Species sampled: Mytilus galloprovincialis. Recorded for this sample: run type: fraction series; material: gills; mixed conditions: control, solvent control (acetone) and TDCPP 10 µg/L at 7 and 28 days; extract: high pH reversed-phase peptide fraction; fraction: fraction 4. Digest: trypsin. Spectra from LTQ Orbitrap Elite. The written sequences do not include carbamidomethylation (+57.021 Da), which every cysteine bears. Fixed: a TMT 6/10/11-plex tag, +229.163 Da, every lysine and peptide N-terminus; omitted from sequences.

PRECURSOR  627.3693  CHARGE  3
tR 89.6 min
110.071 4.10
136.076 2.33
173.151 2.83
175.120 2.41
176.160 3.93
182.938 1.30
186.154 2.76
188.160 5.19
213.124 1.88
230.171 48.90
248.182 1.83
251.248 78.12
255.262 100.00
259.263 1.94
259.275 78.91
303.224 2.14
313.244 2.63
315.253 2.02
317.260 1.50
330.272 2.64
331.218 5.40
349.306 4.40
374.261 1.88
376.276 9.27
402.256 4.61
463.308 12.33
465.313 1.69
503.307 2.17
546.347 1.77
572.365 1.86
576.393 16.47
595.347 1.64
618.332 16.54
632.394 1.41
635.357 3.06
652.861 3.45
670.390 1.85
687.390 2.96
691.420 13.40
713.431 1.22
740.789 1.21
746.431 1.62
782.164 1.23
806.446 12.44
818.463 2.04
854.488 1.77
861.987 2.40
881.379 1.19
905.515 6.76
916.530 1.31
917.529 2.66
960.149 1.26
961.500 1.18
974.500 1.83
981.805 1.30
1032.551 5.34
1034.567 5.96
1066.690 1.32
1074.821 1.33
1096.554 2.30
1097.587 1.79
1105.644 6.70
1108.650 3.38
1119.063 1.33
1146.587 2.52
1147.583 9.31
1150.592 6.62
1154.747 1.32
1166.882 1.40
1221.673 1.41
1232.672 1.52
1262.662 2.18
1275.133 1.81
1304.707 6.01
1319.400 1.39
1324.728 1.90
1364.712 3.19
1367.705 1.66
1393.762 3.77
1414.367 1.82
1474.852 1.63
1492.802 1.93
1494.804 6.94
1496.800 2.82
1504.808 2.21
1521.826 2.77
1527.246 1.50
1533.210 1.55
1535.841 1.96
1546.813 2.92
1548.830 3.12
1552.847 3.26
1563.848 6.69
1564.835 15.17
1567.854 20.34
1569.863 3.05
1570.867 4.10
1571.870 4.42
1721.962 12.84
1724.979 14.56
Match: TATDKVDDLSK
Confidence in the match: 0.99
Competing matches: n/a
Modifications: only the fixed ones | Elemental formula: C73[13C]12H145N16[15N]3O27 | Precursor error: -0.5 ppm | Neutral mass: 1879.086 Da | Stretches of unproven order: none
Fragment assignments: 230.171 cleaved tag | 618.332 b4 | 576.393 y3 | 691.420 y4 | 806.446 y5 | 463.308 y2 | 376.276 y1 | 905.515 y6 | 1304.707 b8 | 331.218 b1 | 402.256 b2 | 652.861 b8^2 | 503.307 b3 | 303.224 a1 | 374.261 a2 | 595.347 b7^2